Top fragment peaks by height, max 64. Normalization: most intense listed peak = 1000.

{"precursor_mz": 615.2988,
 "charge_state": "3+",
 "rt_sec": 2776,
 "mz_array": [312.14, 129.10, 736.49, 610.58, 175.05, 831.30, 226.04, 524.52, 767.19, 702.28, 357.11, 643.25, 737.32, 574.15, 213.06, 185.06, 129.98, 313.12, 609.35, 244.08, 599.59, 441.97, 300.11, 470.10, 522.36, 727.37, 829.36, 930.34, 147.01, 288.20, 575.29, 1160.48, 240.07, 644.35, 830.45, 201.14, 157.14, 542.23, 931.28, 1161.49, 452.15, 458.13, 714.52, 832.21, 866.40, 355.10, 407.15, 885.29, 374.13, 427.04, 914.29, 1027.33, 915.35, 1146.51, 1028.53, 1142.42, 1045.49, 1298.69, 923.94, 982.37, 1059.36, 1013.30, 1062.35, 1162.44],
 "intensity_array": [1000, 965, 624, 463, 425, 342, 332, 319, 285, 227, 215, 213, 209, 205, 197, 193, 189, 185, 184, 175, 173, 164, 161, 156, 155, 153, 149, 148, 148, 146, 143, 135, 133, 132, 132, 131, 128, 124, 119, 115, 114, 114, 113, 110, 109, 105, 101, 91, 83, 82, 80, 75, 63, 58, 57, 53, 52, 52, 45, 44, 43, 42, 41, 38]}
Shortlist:
1. [Acetyl]-SDKPDLSEVEKFDHR, confident
Chemical formula: C79H122N22O29
Calculated mass: 1842.8748 Da
Precursor error: -0.1 ppm
Intensity explained: 39%
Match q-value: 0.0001
Neutral mass: 1842.875 Da
Order taken from the database: S1-K3, D5-L6
Fragment ions: 175.05 is y1, 312.14 is y2, 355.10 is b3-H2O, 427.04 is y3, 452.15 is b4-H2O, 458.13 is b8++, 470.10 is b4, 574.15 is y4, 609.35 is prec-H2O+++, 702.28 is y5, 727.37 is y12-H2O++, 736.49 is y12++, 767.19 is b13++ or b7-H2O, 831.30 is y6, 832.21 is y6 13C, 914.29 is b8, 930.34 is y7, 1013.30 is b9, 1059.36 is y8, 1142.42 is b10, 1146.51 is y9

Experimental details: The sample is from Xenopus laevis. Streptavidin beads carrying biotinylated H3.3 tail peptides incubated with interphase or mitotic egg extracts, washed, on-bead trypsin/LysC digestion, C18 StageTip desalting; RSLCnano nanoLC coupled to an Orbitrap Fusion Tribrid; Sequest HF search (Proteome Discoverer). Sample details: material: egg extract; extract: biotinylated H3.3 N-terminal tail peptide pull-down, streptavidin beads. Protein digestion was performed with trypsin. Acquired with HCD fragmentation. Low-resolution MS/MS; allow 0.5 m/z on fragment masses.